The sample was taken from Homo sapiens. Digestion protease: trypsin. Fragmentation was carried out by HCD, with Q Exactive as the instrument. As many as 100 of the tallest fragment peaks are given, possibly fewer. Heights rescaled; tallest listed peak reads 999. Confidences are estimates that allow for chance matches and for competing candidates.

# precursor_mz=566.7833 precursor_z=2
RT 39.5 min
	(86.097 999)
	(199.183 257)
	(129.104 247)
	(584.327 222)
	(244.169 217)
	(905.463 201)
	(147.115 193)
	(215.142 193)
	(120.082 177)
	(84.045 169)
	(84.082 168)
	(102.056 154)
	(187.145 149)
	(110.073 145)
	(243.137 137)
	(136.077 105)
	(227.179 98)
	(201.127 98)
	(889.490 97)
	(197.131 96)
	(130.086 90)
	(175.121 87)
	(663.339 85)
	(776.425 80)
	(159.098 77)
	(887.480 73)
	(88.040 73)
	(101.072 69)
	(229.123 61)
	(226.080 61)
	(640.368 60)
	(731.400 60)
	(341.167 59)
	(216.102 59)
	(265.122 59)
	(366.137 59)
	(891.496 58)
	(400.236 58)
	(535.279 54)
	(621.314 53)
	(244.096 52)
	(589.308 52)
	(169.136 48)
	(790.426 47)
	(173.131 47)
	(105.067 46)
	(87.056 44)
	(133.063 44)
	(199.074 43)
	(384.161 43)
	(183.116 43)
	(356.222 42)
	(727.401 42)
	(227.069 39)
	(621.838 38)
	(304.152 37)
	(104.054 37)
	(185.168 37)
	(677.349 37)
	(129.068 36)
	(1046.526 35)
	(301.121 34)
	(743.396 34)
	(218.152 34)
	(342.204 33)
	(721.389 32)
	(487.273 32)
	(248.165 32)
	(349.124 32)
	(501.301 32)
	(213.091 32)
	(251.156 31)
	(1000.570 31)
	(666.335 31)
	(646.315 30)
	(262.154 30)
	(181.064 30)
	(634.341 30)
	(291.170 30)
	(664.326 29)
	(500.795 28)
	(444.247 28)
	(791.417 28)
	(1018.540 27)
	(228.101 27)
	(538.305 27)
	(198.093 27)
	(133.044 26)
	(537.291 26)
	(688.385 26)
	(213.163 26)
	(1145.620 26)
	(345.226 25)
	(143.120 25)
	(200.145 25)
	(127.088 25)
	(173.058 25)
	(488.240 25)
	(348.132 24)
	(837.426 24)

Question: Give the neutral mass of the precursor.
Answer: 1131.552 Da, found by subtracting 1.00728 from the m/z and multiplying the difference by 2.

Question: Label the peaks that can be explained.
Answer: y(1)-H2O+ 129.104; y(5)+ 584.327; y(2)+ 244.169; y(1)+ 147.115; imm F 120.082; imm E-H2O 84.045; imm K-NH3 84.082; a(1)+ 102.056; y(1)-NH3+ 130.086; y(6)+ 731.400; a(2)+ 216.102; b(2)+ 244.096; imm N 87.056; b(2)-NH3+ 227.069; b(3)+ 301.121; y(4)+ 487.273

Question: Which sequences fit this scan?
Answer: ENGTFPGWPK 0.99

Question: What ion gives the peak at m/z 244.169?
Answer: The signal at m/z 244.169 corresponds to y(2)+, namely the last 2 residues (PK), charge 1+.

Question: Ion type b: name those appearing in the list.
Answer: b2 and b3.

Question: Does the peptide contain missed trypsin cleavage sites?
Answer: There are none.